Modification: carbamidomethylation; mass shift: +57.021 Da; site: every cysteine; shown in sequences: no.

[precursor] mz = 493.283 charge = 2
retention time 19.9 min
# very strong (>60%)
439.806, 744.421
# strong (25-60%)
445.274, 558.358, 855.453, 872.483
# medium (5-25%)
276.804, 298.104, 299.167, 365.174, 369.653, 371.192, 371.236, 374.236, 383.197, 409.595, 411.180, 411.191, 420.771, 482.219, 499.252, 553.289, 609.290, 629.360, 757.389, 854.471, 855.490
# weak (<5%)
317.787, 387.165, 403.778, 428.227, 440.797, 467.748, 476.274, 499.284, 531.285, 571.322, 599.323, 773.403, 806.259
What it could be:
* LQGEIAQVK [0.99]
Modifications: none
Formula: C43H76N12O14
Calculated mass: 984.5604 Da
Bond coverage: 6 of 8
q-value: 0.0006
From protein: Keratin 2 (KRT2, G3MZ71)
Location: 406-414
Organism: Bos taurus
Order not shown by the fragments: Q7-K9
Fragment ions: 299.167 b3 | 371.192 int. GEIA | 374.236 y3 | 411.191 b4-17 | 428.227 y8-17^2+ | 445.274 y4 | 558.358 y5 | 744.421 y7 | 854.471 y8-18 | 855.453 y8-17 | 872.483 y8

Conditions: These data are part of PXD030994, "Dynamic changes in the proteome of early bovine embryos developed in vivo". The sample is from Bos taurus. The study follows proteome changes across preimplantation development of bovine embryos produced in vivo in superovulated, inseminated donor cows. Pools of embryos at successive stages (8-12 cell, morula, compact morula, blastocyst in these runs) were compared by label-free spectral counting, with pairwise comparisons between consecutive stages. The sample: strain: Holstein (donor dams); material: pooled embryos; setting: developed in vivo; time: 8-12 cell stage. Proteins were cut into peptides with trypsin. What were the spectra measured on? timsTOF Pro.